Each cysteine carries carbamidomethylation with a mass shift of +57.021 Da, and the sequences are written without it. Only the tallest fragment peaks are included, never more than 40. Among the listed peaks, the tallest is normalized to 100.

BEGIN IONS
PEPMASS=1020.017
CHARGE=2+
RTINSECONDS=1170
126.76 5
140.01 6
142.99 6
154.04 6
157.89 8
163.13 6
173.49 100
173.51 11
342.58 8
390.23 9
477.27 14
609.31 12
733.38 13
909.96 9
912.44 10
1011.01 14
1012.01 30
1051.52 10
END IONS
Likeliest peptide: SKQQHQEQQALQQSATAK (probable, 90%)
Calculated monoisotopic mass: 2038.0192 Da | Intensity explained: 26% | Bond coverage: 5 of 17 | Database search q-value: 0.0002 | Species: Mus musculus | Measured neutral mass: 2038.019 Da | Order taken from the database: S1-K2, Q3-H5, Q6-L11, A15-K18
Peaks accounted for: 390.23 (y4), 477.27 (y5 +S), 733.38 (y7 +QQ), 912.44 (y16++), 609.31 (b5), 1011.01 (prec-H2O++)

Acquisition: Organism of origin: Mus musculus. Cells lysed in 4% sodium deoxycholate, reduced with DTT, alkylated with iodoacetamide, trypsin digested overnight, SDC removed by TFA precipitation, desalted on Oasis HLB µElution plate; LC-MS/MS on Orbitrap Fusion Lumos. Protease for the digest: trypsin. The instrument in this experiment was Orbitrap Fusion Lumos; ions were fragmented by HCD.